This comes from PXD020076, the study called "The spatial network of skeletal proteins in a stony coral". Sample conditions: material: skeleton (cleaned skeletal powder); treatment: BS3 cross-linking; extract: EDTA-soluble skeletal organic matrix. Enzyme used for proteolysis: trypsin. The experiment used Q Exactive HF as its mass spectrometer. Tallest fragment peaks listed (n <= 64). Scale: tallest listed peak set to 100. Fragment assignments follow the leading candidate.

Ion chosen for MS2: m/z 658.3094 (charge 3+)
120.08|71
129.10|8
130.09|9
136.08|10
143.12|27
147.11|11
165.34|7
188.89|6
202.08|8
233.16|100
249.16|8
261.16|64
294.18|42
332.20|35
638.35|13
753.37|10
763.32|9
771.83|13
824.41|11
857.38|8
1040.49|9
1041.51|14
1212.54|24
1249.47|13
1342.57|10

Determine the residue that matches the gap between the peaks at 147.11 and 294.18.
Difference 147.07, in line with phenylalanine (F) (residue mass 147.07).

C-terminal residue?
Lysine, symbol K.

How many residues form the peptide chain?
18 amino acid residues.

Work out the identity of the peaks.
y1 +K (147.11), y2 +F (294.18), y5 +TKD (638.35), y6 +D (753.37), y7 +A (824.41), y9 +SE (1040.49), y11 +GD (1212.54), y14++ +NSE (771.83), b2 +LF (261.16), b3 +A (332.20), y1-H2O (129.10), y1-NH3 (130.09), y14-NH3++ (763.32), a2 (233.16), int. NS (202.08), immonium F (120.08)

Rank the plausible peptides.
LFAVNSEGDSEADTKDFK
Chance of being right: 99%
Runners-up: n/a